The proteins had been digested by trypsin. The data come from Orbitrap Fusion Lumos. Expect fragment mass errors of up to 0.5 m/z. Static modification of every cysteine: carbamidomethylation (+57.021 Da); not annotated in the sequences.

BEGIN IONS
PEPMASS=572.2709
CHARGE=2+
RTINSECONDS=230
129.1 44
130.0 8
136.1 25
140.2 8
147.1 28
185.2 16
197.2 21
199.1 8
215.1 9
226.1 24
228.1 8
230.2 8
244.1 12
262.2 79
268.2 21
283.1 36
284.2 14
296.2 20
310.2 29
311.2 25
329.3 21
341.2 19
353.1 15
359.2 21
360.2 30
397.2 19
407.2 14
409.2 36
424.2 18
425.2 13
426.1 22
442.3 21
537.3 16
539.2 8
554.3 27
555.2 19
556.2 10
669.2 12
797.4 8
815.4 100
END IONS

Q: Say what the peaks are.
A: 129.1 -> y1-18; 136.1 -> immonium Y; 147.1 -> y1; 230.2 -> b2; 244.1 -> y2-18; 262.2 -> y2; 329.3 -> b3; 409.2 -> y3; 797.4 -> y6-18; 815.4 -> y6

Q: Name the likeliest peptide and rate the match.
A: KTVYNEM[Oxidation]DK
Confidence: high, 99%